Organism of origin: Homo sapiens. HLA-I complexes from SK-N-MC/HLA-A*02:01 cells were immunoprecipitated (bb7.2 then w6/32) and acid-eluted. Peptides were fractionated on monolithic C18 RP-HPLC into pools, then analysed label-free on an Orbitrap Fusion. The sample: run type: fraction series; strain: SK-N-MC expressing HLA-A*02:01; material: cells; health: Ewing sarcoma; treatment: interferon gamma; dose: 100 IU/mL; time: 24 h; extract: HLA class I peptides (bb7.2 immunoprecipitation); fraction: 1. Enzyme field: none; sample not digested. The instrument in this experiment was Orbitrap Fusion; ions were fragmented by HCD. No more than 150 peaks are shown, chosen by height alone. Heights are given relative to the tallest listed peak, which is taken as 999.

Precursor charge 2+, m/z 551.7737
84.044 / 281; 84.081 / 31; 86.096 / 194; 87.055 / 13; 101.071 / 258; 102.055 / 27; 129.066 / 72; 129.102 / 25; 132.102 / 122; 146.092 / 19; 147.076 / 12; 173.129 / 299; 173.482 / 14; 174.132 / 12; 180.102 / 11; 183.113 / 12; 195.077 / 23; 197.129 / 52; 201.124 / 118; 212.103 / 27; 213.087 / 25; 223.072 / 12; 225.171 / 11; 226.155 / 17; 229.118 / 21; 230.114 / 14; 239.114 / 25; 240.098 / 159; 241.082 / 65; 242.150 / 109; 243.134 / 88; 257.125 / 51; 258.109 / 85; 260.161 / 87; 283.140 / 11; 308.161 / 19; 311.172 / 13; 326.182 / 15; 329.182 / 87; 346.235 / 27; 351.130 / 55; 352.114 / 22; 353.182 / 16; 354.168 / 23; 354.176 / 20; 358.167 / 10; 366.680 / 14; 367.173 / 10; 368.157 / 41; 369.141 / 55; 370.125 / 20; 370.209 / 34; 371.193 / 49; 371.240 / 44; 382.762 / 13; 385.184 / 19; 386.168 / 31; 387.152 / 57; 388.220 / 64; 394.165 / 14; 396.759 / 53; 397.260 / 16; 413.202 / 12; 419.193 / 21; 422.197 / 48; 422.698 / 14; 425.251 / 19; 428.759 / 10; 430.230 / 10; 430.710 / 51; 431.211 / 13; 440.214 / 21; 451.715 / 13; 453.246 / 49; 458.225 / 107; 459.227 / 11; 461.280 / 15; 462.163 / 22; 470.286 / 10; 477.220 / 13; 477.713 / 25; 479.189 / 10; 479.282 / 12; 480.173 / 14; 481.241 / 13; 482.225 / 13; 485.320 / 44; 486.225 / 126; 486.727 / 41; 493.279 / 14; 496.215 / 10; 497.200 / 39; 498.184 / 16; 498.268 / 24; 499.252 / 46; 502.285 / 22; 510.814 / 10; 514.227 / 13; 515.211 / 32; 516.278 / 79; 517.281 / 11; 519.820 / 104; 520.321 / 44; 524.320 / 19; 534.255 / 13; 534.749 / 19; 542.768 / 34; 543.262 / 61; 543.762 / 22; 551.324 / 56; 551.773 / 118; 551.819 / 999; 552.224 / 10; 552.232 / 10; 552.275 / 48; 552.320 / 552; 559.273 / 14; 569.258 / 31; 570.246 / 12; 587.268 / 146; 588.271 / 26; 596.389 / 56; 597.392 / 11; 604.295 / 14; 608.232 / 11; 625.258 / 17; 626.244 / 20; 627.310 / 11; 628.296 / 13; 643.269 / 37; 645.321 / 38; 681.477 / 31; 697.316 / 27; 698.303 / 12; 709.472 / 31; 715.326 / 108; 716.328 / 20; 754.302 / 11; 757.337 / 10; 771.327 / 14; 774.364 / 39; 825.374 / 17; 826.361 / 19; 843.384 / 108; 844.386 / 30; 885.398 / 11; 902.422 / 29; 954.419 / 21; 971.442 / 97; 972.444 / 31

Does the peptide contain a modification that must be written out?
No, nothing to report.

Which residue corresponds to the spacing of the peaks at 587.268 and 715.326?
That is a gap of 128.058, so it matches glutamine (Q) (residue mass 128.059).

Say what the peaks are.
84.044 [imm E-H2O] | 86.096 [imm L/I] | 101.071 [imm Q] | 102.055 [imm E] | 132.102 [y1] | 173.129 [a2] | 174.132 [a2+i] | 183.113 [b2-H2O] | 201.124 [b2] | 230.114 [QE-CO internal] | 240.098 [QE-H2O internal] | 242.150 [y2-H2O] | 243.134 [y2-NH3] | 257.125 [QQ internal] | 258.109 [QE internal] | 260.161 [y2] | 311.172 [b3-H2O] | 329.182 [b3] | 368.157 [EQQ-H2O internal] | 369.141 [QEE-H2O internal] | 370.209 [y3-H2O] | 371.193 [y3-NH3] | 385.184 [QQQ internal] | 386.168 [EQQ internal] | 387.152 [QEE internal] | 388.220 [y3] | 430.230 [a4] | 440.214 [b4-H2O] | 458.225 [b4] | 459.227 [b4+i] | 498.268 [y4-H2O] | 499.252 [y4-NH3] | 514.227 [EQQQ internal] | 515.211 [QEEQ internal] | 516.278 [y4] | 517.281 [y4+i] | 542.768 [precursor-H2O^2] | 543.262 [precursor-NH3^2] | 543.762 [precursor-NH3^2+i] | 551.773 [precursor^2] | 559.273 [a5] | 569.258 [b5-H2O] | 570.246 [b5-NH3] | 587.268 [b5] | 588.271 [b5+i] | 627.310 [y5-H2O] | 628.296 [y5-NH3] | 645.321 [y5] | 697.316 [b6-H2O] | 698.303 [b6-NH3] | 715.326 [b6] | 716.328 [b6+i] | 757.337 [y6-NH3] | 774.364 [y6] | 825.374 [b7-H2O] | 826.361 [b7-NH3] | 843.384 [b7] | 844.386 [b7+i] | 885.398 [y7-NH3] | 902.422 [y7] | 954.419 [b8-NH3] | 971.442 [b8] | 972.444 [b8+i]

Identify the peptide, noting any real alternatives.
  SLQEEQQQL 99%
Probable second peptide in the scan: RLTPKLM(+15.99)EV, 2+, precursor 551.82. Ions: 371.240 [b3] | 394.165 [y3] | 596.389 [b5] | 709.472 [b6]